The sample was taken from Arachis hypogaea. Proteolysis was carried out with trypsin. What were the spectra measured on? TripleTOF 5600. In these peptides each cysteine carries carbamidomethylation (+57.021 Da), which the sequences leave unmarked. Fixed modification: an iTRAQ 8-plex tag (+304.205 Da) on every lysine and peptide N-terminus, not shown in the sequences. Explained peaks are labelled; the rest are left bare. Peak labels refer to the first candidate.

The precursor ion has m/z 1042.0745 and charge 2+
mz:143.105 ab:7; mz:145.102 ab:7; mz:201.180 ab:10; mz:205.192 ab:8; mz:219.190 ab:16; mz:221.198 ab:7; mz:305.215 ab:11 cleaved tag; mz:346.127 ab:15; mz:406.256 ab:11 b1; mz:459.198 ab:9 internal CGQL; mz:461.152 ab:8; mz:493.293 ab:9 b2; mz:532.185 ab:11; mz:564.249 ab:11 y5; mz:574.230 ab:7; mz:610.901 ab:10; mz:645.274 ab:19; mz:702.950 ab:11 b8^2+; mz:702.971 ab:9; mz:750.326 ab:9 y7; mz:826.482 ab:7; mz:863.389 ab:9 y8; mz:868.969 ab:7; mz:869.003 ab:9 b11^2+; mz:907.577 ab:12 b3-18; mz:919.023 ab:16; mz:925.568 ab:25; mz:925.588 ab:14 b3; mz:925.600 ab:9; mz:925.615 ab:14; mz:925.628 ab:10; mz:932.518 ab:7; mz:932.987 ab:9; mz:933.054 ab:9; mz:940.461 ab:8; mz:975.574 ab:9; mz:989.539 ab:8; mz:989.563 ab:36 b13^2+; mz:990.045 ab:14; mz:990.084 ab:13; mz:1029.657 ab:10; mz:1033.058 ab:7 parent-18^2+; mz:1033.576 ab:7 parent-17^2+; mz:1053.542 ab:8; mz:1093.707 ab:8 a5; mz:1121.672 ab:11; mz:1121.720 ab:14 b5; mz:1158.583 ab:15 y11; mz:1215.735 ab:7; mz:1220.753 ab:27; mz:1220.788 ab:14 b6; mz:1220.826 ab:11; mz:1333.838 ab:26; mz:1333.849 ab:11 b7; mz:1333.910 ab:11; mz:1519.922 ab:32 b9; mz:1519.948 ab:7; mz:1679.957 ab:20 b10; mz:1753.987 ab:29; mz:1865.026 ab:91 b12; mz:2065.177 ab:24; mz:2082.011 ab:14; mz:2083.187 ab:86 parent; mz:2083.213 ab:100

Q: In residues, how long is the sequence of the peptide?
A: It has 14 residues.

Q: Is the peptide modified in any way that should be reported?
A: None to report.

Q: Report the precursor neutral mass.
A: 2082.134 Da [(m/z − 1.00728) × 2].

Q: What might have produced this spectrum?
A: TSKPVVIADCGQLS (0.99)

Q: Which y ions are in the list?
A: y5, y7, y8 and y11.

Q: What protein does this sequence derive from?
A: Peptidyl-prolyl cis-trans isomerase (CYC, G9HPX8), residues 159 to 172 (shared; other genes: 1).